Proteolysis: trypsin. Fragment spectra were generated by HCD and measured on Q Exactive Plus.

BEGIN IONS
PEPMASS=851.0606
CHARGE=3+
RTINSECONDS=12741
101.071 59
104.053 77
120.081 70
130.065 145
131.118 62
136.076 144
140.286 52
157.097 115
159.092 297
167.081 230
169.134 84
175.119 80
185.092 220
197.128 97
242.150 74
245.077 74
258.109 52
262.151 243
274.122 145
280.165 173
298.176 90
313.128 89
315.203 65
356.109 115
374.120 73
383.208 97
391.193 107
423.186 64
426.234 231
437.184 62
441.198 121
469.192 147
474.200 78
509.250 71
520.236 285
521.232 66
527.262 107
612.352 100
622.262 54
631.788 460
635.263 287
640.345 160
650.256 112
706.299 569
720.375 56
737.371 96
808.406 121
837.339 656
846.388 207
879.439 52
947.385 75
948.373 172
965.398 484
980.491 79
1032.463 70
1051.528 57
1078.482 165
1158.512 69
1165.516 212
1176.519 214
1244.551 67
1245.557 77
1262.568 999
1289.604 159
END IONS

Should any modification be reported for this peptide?
Yes, specifically deamidation on N2.

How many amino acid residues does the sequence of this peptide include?
The peptide is 22 residues long.

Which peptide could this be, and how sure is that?
EN[Deamidated]EIYPVWSGLPSLQMADEESR
Confidence: 0.98
Other contenders: none close

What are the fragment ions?
101.071 → imm(Q)
104.053 → imm(M)
136.076 → imm(Y)
157.097 → internal PS-CO
159.092 → imm(W)
167.081 → internal PS-H2O
169.134 → internal PV-CO
175.119 → y1
185.092 → internal PS
197.128 → internal PV
242.150 → internal LQ
245.077 → b2
262.151 → y2
280.165 → internal LPS-H2O
298.176 → internal LPS
356.109 → b3-H2O
374.120 → b3
383.208 → internal PVW
391.193 → y3
426.234 → internal PSLQ
469.192 → b4-H2O
474.200 → y8-H2O²⁺
520.236 → y4
527.262 → internal PVWSG
631.788 → y11²⁺
635.263 → y5
640.345 → internal PVWSGL
706.299 → y6
837.339 → y7
846.388 → b7
947.385 → y8-H2O
948.373 → y8-NH3
965.398 → y8
1032.463 → b8
1078.482 → y9
1158.512 → b10-H2O
1165.516 → y10
1176.519 → b10
1244.551 → y11-H2O
1245.557 → y11-H2O iso1
1262.568 → y11
1289.604 → b11